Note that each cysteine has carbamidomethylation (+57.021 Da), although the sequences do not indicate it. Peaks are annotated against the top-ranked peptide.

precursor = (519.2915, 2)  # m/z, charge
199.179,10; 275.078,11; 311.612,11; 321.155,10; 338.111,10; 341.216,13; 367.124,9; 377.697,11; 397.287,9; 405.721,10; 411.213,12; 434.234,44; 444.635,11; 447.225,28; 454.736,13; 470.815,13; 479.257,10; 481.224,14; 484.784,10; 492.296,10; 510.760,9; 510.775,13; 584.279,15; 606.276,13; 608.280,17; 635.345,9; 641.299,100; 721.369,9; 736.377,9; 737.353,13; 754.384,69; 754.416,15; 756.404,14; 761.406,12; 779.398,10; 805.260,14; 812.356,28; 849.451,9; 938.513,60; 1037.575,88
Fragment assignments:
y7: 641.30
p: 1037.58
y8: 754.38
y10: 938.51
y9²⁺: 434.23
y5: 447.23
y6: 584.28
y8-NH3: 737.35
p-NH3²⁺: 510.78
y8²⁺: 377.70
y7²⁺: 321.16
b4: 397.29
Proposed peptides:
1. VALIGHN(+0.98)GAGK, highly likely, 90%
Calculated monoisotopic mass: 1036.5665 Da
Precursor error: +1.8 ppm
Measured neutral mass: 1036.568 Da
Order not fixed by the main ion series: N7-K11

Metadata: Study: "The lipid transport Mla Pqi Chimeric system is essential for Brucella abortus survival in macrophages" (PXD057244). Material from Brucella abortus was analysed. Recorded for this sample: material: cell lysate; extract: Strep-tag affinity pull-down of MpcA (MagStrep XT beads). The sample was digested using trypsin. Analysis was carried out on timsTOF Pro.